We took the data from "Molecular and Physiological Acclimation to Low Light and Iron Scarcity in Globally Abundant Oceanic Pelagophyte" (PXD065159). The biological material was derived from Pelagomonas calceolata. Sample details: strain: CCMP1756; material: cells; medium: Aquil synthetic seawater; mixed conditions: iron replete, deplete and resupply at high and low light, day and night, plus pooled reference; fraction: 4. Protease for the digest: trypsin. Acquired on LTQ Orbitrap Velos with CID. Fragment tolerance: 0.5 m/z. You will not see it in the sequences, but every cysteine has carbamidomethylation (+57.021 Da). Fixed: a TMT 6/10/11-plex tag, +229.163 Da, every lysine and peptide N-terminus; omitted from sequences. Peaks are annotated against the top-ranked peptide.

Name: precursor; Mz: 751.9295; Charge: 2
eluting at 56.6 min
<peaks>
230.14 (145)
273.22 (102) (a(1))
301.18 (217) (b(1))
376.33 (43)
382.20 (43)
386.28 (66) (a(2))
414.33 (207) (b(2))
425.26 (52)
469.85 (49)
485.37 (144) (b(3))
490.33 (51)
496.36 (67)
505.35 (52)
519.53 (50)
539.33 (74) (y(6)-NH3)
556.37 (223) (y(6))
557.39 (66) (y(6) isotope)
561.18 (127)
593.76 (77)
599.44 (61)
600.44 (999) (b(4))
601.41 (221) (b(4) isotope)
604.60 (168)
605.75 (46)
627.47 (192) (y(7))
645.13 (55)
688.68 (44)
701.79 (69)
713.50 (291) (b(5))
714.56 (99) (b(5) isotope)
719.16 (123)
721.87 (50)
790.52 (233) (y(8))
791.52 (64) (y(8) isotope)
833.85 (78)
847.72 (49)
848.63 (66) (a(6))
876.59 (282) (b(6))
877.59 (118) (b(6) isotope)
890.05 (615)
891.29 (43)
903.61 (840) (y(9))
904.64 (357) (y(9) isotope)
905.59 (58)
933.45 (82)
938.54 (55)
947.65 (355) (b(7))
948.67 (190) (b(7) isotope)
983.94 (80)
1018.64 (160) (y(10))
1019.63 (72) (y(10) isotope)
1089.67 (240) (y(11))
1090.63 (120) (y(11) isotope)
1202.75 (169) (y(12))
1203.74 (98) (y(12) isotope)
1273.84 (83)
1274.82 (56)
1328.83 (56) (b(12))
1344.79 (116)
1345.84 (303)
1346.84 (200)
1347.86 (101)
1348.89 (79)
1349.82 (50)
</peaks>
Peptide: ALADLYAPGVGAR 99%
Mods: only the fixed ones; Chemical formula: C65[13C]4H112N17[15N]O19; Bond coverage: 8 of 12; From protein: tyrosine--tRNA ligase (PECAL_3P28380, A0A8J2SR28); Location: 497-509; Precursor neutral mass: 1501.844 Da